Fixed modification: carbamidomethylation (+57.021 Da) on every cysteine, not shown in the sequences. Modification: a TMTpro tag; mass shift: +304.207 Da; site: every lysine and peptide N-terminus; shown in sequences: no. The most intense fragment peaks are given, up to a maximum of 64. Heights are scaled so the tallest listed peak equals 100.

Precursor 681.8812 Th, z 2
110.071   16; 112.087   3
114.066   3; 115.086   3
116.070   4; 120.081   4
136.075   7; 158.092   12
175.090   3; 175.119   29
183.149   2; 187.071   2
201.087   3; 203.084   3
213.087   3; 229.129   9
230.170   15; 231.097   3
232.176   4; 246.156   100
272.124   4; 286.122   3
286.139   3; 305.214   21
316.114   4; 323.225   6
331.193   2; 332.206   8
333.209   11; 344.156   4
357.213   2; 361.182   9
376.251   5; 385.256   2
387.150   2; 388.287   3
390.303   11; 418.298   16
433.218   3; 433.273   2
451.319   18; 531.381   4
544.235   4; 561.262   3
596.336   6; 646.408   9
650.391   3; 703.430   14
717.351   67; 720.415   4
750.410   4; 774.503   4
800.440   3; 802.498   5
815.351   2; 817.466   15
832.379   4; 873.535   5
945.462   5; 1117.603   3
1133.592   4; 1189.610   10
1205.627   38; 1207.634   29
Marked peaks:
112.087 → imm. R-NH3
158.092 → y1-NH3
175.119 → y1
187.071 → internal DA
201.087 → internal AE
229.129 → y2-NH3
246.156 → y2
272.124 → internal DGV
286.139 → internal LDG
305.214 → cleaved tag
316.114 → internal AED
344.156 → y3-NH3
361.182 → y3
387.150 → internal AEDA
390.303 → a1
418.298 → b1
531.381 → b2
544.235 → y5-NH3
561.262 → y5
646.408 → b3
703.430 → b4
717.351 → y7
774.503 → a5
802.498 → b5
815.351 → y8-NH3
832.379 → y8
873.535 → b6
945.462 → y9
1117.603 → b8
Proposed peptide: LLDGVAEDAR, probability 0.99
Modified residues: only the fixed ones
Chemical formula: C52[13C]7H100N14[15N]2O20
Theoretical neutral mass: 1361.7475 Da
Backbone bonds with an ion: 9 of 9
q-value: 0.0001
Residues whose order the peaks leave open: none

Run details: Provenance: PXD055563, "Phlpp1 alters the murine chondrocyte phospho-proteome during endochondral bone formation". Organism(s): Mus musculus. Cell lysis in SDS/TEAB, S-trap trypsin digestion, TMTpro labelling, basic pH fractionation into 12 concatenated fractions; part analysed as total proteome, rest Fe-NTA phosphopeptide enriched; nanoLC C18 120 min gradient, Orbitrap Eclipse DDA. Experimental condition: material: chondrocytes; extract: total protein (unenriched); fraction: 10. Proteins were cut into peptides with trypsin.